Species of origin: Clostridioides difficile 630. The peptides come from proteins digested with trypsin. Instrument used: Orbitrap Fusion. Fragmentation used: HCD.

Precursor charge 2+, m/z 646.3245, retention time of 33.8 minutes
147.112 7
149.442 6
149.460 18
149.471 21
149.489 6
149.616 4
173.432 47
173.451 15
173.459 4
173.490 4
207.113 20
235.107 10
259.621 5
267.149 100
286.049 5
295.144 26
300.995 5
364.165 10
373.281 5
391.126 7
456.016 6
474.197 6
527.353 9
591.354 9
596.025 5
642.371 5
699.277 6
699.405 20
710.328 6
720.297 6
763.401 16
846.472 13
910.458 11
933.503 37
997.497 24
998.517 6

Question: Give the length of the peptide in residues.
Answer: 11 residues in total.

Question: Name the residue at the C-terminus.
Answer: K = lysine.

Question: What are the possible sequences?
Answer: FFSFGDAM(ox)IIK
P(correct): 0.99

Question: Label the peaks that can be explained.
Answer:
mz,ion
267.149,a2
933.503,y9-CH4SO
295.144,b2
997.497,y9
207.113,int. FS-CO
699.405,y7-CH4SO
763.401,y7
846.472,y8-CH4SO
364.165,b3-H2O
235.107,int. FS
527.353,y5-CH4SO
591.354,y5
147.112,y1
391.126,int. GDAM(ox)
373.281,y3

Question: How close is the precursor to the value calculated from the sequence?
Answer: Theoretical m/z = 646.3232, thus error = +2.0 ppm.